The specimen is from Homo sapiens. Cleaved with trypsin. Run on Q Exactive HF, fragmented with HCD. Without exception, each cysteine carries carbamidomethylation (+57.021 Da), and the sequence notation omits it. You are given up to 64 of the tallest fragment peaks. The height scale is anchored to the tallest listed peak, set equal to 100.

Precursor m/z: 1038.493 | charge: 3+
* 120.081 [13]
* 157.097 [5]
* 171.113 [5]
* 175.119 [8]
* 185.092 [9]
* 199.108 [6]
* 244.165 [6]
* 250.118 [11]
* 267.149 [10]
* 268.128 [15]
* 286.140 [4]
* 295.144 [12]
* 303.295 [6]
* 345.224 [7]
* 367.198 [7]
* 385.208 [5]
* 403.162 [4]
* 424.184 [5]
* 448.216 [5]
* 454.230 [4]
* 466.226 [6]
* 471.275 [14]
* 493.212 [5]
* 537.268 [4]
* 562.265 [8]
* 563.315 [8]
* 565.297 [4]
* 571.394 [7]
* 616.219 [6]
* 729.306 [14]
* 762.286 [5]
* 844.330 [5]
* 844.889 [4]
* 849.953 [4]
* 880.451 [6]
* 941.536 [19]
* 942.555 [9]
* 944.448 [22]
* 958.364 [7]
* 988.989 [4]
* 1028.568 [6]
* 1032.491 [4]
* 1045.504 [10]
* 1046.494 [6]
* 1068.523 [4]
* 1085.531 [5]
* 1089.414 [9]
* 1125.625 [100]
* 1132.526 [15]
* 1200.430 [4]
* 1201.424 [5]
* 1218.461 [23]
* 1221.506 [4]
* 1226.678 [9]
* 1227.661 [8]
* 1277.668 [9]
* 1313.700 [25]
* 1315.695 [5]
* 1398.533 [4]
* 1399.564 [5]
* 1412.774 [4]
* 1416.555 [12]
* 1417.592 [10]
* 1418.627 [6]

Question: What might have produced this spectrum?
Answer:
* DPSSNDIN[Deamidated]GGMEPTPSTVSTPSPSADLLGLR: 0.98

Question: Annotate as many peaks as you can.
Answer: 171.113 -> internal LG; 175.119 -> y1; 185.092 -> a2; 199.108 -> internal PT; 286.140 -> internal IN[Deamidated]G; 345.224 -> y3; 385.208 -> internal PSTV; 471.275 -> y9(2+); 563.315 -> y11(2+); 571.394 -> y5; 616.219 -> b6; 729.306 -> b7; 844.330 -> b8; 941.536 -> y9; 958.364 -> b10; 1028.568 -> y10; 1032.491 -> parent-H2O(3+); 1089.414 -> b11; 1125.625 -> y11; 1200.430 -> b12-H2O; 1201.424 -> b12-NH3; 1218.461 -> b12; 1226.678 -> y12; 1313.700 -> y13; 1398.533 -> b14-H2O; 1412.774 -> y14; 1416.555 -> b14

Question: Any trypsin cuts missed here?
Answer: Zero missed sites.

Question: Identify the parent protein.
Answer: AP-2 complex subunit alpha-1 (AP2A1, O95782), residues 634 to 664.